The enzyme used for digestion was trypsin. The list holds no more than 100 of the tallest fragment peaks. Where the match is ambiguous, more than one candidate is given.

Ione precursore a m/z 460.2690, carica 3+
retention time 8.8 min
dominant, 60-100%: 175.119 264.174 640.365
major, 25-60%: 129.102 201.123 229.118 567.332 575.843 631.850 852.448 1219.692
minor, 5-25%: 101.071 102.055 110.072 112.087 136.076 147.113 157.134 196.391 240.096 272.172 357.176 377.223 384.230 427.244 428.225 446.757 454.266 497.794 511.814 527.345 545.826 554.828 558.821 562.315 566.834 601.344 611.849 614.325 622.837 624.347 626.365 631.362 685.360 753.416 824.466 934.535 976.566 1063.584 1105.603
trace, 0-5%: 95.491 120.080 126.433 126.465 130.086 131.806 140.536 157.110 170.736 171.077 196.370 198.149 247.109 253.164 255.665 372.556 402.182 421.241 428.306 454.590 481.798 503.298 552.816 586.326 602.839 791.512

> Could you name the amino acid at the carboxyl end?
Arginine, R.

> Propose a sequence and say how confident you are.
VEQLRPEPVRR
ID confidence: 0.99

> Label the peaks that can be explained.
immonium Q 101.071
immonium E 102.055
immonium R-NH3 112.087
y1-H2O 157.110
y1 175.119
a2 201.123
b2 229.118
y4++ 264.174
b3 357.176
y6++ 377.223
y9+++ 384.230
y10+++ 427.244
y7-NH3++ 446.757
p-H2O+++ 454.266
p-NH3+++ 454.590
y8-NH3++ 503.298
y8++ 511.814
y4 527.345
y9-H2O++ 566.834
y9-NH3++ 567.332
y9++ 575.843
b10++ 602.839
b5 626.365
y10-H2O++ 631.362
y10-NH3++ 631.850
y10++ 640.365